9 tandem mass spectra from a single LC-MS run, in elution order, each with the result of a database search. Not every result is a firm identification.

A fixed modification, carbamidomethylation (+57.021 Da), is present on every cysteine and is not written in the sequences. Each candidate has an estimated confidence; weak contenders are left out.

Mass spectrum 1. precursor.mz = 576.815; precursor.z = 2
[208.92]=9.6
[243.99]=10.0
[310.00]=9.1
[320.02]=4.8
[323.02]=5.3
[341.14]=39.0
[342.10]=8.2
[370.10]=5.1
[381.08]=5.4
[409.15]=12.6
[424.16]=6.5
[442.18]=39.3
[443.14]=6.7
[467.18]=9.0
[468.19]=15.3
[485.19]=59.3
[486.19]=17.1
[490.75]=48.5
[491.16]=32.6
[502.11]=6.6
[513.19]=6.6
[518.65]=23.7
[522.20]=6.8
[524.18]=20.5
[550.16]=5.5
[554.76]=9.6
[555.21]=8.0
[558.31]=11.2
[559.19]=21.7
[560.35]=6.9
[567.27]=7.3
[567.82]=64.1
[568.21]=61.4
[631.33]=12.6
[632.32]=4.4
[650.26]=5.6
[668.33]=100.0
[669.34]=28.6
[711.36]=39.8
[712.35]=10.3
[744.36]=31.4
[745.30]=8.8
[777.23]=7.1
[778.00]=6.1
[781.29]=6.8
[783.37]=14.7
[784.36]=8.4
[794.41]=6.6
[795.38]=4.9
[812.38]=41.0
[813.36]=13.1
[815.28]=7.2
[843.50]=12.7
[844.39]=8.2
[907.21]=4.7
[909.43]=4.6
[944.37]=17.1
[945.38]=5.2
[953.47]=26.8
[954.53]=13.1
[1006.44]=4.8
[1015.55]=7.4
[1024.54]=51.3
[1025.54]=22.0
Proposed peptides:
  KAGLDPETPPK (99%)
Elemental formula: C51H85N13O17 | Calculated monoisotopic mass: 1151.6186 Da | Bond coverage: 7 of 10
Fragment matches:
y2+ 243.99
y3+ 341.14
b4+ 370.10
y4-H2O+ 424.16
y4+ 442.18
y4+ isotope 443.14
b5-H2O+ 467.18
b5-NH3+ 468.19
b5+ 485.19
b5+ isotope 486.19
prec-H2O++ 567.82
y6-H2O+ 650.26
y6+ 668.33
y6+ isotope 669.34
b7+ 711.36
b7+ isotope 712.35
y7+ 783.37
y7+ isotope 784.36
b8-H2O+ 794.41
b8+ 812.38
b8+ isotope 813.36
b9+ 909.43
y9+ 953.47
y9+ isotope 954.53
y10+ 1024.54
y10+ isotope 1025.54

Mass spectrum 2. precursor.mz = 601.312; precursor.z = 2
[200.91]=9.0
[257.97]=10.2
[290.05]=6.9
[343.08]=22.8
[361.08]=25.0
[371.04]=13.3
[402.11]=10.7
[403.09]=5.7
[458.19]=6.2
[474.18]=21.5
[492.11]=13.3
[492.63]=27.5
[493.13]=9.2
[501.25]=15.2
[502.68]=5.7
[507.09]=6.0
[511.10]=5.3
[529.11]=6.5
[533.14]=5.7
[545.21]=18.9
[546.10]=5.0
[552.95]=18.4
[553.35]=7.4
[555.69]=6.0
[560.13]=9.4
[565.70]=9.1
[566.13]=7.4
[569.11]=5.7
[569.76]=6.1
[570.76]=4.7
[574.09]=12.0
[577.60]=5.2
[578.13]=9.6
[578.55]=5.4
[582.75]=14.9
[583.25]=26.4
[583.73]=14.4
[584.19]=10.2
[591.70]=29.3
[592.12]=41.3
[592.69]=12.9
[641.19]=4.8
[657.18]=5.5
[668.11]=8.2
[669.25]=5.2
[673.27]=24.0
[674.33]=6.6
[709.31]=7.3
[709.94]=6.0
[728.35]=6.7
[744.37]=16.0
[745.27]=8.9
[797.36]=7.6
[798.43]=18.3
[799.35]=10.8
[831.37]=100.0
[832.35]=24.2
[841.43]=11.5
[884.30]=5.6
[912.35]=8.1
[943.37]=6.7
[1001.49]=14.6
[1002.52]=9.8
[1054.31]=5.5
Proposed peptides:
  AEGISAQALADR (99%)
Elemental formula: C49H84N16O19 | Calculated monoisotopic mass: 1200.6099 Da | Bond coverage: 10 of 11
Fragment matches:
b2+ 200.91
b3+ 257.97
y2+ 290.05
a4+ or y3-H2O+ 343.08
y3+ 361.08
b4+ 371.04
b5+ 458.19
y4+ 474.18
y10++ or a6+ 501.25
b6-H2O+ 511.10
b6+ 529.11
y5+ 545.21
y5+ isotope 546.10
y11++ 565.70
prec-H2O++ 592.12
b7+ 657.18
y6+ 673.27
y6+ isotope 674.33
b8+ 728.35
y7+ 744.37
y7+ isotope 745.27
y8+ 831.37
y8+ isotope 832.35
b9+ 841.43
b10+ 912.35
y10+ 1001.49
y10+ isotope 1002.52

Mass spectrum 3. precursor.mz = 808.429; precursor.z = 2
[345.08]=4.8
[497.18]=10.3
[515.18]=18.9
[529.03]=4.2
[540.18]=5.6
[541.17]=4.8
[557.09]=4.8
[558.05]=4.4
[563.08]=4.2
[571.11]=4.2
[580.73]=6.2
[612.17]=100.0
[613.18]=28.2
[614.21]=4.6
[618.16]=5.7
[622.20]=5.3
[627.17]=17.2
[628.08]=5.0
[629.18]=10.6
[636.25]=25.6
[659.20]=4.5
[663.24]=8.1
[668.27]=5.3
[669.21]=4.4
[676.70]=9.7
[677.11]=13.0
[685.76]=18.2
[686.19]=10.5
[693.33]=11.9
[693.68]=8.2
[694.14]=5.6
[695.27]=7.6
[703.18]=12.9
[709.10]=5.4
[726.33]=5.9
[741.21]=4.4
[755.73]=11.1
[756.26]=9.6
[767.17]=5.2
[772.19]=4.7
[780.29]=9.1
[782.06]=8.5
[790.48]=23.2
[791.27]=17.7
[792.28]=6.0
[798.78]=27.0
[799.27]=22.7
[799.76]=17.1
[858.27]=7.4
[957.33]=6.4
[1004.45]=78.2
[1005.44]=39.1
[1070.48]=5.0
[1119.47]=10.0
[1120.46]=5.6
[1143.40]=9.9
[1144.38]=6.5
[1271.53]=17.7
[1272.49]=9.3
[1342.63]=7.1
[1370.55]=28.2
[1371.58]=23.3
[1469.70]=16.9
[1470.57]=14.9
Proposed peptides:
  LLNRDGGSGSWQVVK (99%)
Elemental formula: C70H114N22O22 | Calculated monoisotopic mass: 1614.8478 Da | Bond coverage: 9 of 14
Fragment matches:
y3+ 345.08
b4+ 497.18
b5+ 612.17
b5+ isotope 613.18
b12++ 636.25
y5+ 659.20
b13++ 685.76
y13++ 695.27
b7+ 726.33
prec-H2O++ 799.27
b10+ 957.33
y10+ 1004.45
y10+ isotope 1005.44
y11+ 1119.47
y11+ isotope 1120.46
b11+ 1143.40
b11+ isotope 1144.38
b12+ 1271.53
b12+ isotope 1272.49
a13+ 1342.63
b13+ 1370.55
b14+ 1469.70
b14+ isotope 1470.57

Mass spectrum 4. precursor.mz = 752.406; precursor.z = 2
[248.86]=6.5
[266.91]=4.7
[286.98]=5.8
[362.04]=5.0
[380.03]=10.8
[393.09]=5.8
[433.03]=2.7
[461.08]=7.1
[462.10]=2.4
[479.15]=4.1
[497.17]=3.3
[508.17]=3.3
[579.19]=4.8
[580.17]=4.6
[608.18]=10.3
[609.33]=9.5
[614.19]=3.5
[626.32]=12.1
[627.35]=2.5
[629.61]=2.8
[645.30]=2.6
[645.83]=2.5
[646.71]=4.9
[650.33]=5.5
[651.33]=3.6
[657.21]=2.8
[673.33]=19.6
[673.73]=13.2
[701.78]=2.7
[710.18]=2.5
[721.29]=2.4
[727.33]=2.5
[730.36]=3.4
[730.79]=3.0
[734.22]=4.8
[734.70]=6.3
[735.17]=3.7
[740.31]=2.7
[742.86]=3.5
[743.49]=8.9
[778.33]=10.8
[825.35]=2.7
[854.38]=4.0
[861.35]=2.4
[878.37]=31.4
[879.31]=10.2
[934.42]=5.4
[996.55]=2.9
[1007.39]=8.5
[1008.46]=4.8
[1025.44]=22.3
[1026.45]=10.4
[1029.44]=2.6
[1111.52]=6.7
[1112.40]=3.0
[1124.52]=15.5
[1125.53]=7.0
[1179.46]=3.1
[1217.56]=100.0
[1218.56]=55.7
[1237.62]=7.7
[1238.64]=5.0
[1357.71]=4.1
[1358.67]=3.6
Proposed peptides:
  TGKPIEEVAADFVK (99%)
Elemental formula: C68H110N16O22 | Calculated monoisotopic mass: 1502.7981 Da | Bond coverage: 10 of 13
Fragment matches:
b3+ 286.98
y3+ 393.09
b5-H2O+ 479.15
b5+ 497.17
y4+ 508.17
y5+ 579.19
b6-H2O+ 608.18
b6+ 626.32
b6+ isotope 627.35
y6+ 650.33
y12++ 673.33
y13++ 701.78
a7+ 727.33
prec-H2O++ 743.49
b8+ 854.38
y8-NH3+ 861.35
y8+ 878.37
y8+ isotope 879.31
b10+ 996.55
y9+ 1007.39
y9+ isotope 1008.46
b11+ 1111.52
b11+ isotope 1112.40
y11+ 1217.56
y11+ isotope 1218.56
b13+ 1357.71
b13+ isotope 1358.67

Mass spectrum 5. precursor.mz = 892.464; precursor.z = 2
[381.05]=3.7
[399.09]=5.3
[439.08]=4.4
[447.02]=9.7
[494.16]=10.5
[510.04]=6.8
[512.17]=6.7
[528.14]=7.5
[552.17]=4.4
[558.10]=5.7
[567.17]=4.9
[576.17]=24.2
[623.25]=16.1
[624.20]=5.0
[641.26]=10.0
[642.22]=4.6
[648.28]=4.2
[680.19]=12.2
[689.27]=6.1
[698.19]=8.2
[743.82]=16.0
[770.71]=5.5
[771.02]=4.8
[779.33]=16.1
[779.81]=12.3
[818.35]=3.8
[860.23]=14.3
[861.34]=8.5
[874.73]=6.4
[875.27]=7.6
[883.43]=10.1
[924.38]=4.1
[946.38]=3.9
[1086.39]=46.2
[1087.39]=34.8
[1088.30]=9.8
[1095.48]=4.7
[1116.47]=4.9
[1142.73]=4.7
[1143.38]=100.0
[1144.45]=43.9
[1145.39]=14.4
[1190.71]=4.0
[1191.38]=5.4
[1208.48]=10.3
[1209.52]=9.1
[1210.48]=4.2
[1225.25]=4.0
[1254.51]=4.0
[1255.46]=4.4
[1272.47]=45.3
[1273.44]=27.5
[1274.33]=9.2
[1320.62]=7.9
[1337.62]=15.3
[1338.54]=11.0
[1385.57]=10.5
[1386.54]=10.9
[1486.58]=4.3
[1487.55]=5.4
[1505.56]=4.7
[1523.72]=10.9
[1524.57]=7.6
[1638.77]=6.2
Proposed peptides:
  LIATLEGPEGNIEWNK (50%)
  LIATLEGPEGNLEWNK (50%)
Fragment matches, assuming the first:
b4-H2O+ 381.05
b4+ 399.09
y3+ 447.02
b5-H2O+ 494.16
b5+ 512.17
y4-H2O+ 558.10
y4+ 576.17
b6-H2O+ 623.25
b6+ 641.26
b6+ isotope 642.22
b7-H2O+ 680.19
y5+ 689.27
b7+ 698.19
y13++ 743.82
y14++ 779.33
y7+ 860.23
y7+ isotope 861.34
prec-H2O++ 883.43
b9+ 924.38
y9+ 1086.39
y9+ isotope 1087.39
b11+ 1095.48
y10+ 1143.38
y10+ isotope 1144.45
b12+ 1208.48
b12+ isotope 1209.52
y11-H2O+ 1254.51
y11-NH3+ 1255.46
y11+ 1272.47
y11+ isotope 1273.44
b13-NH3+ 1320.62
b13+ 1337.62
b13+ isotope 1338.54
y12+ 1385.57
y12+ isotope 1386.54
y13+ 1486.58
b14-H2O+ 1505.56
b14+ 1523.72
b14+ isotope 1524.57

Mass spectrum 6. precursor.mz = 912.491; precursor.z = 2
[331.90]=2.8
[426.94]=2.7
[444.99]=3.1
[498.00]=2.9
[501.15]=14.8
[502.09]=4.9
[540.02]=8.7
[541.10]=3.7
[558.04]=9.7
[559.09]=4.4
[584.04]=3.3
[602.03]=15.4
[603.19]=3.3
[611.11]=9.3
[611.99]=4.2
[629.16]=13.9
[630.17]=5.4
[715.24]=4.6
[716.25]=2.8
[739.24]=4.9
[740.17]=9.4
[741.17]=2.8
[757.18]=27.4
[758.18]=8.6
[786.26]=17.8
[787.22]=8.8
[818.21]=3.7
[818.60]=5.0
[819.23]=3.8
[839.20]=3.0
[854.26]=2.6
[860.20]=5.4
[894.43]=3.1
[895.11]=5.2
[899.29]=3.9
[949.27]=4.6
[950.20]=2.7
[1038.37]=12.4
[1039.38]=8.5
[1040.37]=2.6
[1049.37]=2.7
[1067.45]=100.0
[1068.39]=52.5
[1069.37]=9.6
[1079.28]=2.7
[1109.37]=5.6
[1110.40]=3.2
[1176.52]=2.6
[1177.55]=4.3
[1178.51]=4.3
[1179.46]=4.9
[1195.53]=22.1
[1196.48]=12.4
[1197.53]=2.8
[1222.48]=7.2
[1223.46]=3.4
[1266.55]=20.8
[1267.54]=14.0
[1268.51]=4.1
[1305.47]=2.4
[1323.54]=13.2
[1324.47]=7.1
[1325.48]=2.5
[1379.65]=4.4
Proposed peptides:
  SEDLLAQPAIALTPAGEK (99%)
Elemental formula: C80H134N20O28 | Calculated monoisotopic mass: 1822.9676 Da | Bond coverage: 11 of 17
Fragment matches:
b3+ 331.90
b4-H2O+ 426.94
b4+ 444.99
y5+ 501.15
y5+ isotope 502.09
b5-H2O+ 540.02
b5+ 558.04
b5+ isotope 559.09
y6+ 602.03
y6+ isotope 603.19
b6-H2O+ 611.11
b6-H2O+ isotope 611.99
b6+ 629.16
b6+ isotope 630.17
y7+ 715.24
y7+ isotope 716.25
b7-H2O+ 739.24
b7-NH3+ 740.17
b7-NH3+ isotope 741.17
b7+ 757.18
b7+ isotope 758.18
y8+ 786.26
y8+ isotope 787.22
b8+ 854.26
y9+ 899.29
b10+ 1038.37
b10+ isotope 1039.38
y11-H2O+ 1049.37
y11+ 1067.45
y11+ isotope 1068.39
b11+ 1109.37
b11+ isotope 1110.40
y12-H2O+ 1177.55
y12+ 1195.53
y12+ isotope 1196.48
b12+ 1222.48
b12+ isotope 1223.46
y13+ 1266.55
y13+ isotope 1267.54
b13-H2O+ 1305.47
b13+ 1323.54
b13+ isotope 1324.47
y14+ 1379.65

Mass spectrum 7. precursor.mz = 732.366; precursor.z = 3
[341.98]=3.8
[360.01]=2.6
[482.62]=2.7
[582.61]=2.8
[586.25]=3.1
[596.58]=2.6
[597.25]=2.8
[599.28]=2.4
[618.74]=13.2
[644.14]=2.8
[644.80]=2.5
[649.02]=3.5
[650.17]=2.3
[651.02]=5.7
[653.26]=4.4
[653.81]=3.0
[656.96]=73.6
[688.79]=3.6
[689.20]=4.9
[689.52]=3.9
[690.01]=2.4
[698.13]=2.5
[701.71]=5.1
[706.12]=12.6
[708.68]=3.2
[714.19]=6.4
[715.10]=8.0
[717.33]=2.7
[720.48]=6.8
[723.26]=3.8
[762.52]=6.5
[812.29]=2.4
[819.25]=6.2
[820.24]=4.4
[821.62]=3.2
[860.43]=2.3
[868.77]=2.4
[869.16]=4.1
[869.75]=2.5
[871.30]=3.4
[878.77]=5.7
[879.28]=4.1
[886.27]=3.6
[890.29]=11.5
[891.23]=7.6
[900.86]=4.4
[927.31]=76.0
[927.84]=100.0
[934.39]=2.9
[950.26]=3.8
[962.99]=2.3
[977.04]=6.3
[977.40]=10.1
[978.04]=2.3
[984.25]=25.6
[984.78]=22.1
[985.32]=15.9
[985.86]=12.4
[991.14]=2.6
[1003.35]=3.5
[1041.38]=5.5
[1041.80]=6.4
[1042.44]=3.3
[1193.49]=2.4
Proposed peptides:
  LDLPDDTTAHLIAGYNFYR (99%)
Elemental formula: C100H147N25O31 | Calculated monoisotopic mass: 2194.0695 Da | Bond coverage: 10 of 18
Fragment matches:
b3+ 341.98
y4+ 599.28
y16+++ or y10-NH3++ 618.74
b12++ 653.26
b14++ 717.33
y6+ 819.25
b8+ 871.30
y15++ 878.77
y7+ 890.29
y7+ isotope 891.23
y16++ 927.84
y17++ 984.25
y8+ 1003.35
y18++ 1041.38

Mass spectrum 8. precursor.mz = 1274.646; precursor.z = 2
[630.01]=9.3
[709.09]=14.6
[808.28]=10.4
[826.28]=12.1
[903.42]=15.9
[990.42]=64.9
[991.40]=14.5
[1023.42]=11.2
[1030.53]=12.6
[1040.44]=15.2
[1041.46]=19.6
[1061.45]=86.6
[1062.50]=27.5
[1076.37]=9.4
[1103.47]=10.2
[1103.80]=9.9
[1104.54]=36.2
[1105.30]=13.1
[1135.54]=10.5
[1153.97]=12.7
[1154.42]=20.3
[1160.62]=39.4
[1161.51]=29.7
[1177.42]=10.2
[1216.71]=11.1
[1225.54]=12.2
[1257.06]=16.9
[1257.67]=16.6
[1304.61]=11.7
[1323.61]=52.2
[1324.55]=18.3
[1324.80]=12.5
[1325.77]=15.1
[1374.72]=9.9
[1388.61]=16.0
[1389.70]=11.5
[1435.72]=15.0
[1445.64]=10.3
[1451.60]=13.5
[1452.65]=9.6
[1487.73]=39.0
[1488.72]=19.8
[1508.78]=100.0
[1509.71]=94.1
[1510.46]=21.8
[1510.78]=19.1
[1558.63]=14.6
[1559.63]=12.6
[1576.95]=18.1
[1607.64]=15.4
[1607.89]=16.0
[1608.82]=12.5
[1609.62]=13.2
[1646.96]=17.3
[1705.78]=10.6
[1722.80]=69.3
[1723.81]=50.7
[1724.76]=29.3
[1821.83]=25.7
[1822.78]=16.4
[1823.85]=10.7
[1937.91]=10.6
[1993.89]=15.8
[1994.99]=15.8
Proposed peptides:
  LQLEAGDVDVGQYVASGDLDALATK (99%)
Elemental formula: C110H178N28O41 | Calculated monoisotopic mass: 2547.2704 Da | Bond coverage: 12 of 24
Fragment matches:
b8-H2O+ 808.28
b8+ 826.28
y9+ 903.42
y10+ 990.42
y10+ isotope 991.40
b10-NH3+ 1023.42
b10+ 1040.44
y11+ 1061.45
y11+ isotope 1062.50
y23++ 1153.97
y12+ 1160.62
y12+ isotope 1161.51
b12+ 1225.54
y13+ 1323.61
y13+ isotope 1324.55
b13+ 1388.61
b13+ isotope 1389.70
y14+ 1451.60
y14+ isotope 1452.65
b14+ 1487.73
b14+ isotope 1488.72
y15+ 1508.78
y15+ isotope 1509.71
b15+ 1558.63
b15+ isotope 1559.63
y16+ 1607.89
y16+ isotope 1608.82
y17-NH3+ 1705.78
y17+ 1722.80
y17+ isotope 1723.81
y18+ 1821.83
y18+ isotope 1822.78
y20+ 1993.89
y20+ isotope 1994.99

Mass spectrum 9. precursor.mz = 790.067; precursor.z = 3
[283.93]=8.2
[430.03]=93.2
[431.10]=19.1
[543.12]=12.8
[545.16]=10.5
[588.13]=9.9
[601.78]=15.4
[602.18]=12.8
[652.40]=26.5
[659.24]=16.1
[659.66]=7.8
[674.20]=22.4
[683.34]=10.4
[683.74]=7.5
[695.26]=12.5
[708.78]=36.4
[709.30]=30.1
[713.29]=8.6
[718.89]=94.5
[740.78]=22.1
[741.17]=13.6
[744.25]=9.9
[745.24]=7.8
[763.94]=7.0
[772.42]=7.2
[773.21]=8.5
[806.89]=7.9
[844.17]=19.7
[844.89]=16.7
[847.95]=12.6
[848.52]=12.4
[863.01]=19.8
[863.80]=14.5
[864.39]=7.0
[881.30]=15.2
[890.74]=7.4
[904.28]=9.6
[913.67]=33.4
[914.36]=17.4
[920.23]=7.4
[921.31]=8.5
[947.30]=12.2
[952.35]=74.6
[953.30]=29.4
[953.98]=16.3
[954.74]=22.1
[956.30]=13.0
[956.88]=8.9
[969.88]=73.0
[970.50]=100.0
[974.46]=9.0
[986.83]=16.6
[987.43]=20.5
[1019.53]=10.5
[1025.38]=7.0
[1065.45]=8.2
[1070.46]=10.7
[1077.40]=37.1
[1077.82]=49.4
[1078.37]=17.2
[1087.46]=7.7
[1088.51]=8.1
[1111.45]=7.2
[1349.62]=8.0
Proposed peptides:
  VDPYLRPLYDALYDMIPADK (99%)
Elemental formula: C110H166N24O32S | Calculated monoisotopic mass: 2367.1821 Da | Bond coverage: 10 of 19
Fragment matches:
a3+ 283.93
y4+ 430.03
y4+ isotope 431.10
y5+ 543.12
b5+ 588.13
b11++ 652.40
y6+ 674.20
b12++ 708.78
y18+++ 718.89
b6+ 744.25
y7-NH3+ 772.42
b14++ 847.95
y15++ 890.74
b15++ 913.67
y16++ 947.30
y8+ 952.35
y8+ isotope 953.30
b16++ 969.88
y9+ 1065.45
y18++ 1077.82
b19++ 1111.45

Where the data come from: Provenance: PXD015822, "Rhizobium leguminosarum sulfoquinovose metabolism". The sample is from Rhizobium cf. leguminosarum. Experimental condition: material: whole cell lysate; treatment: sulfoquinovose. The enzyme used for digestion was trypsin. These are CID spectra acquired on LTQ Orbitrap Elite. Fragments were measured at unit resolution, so match them within 0.5 m/z.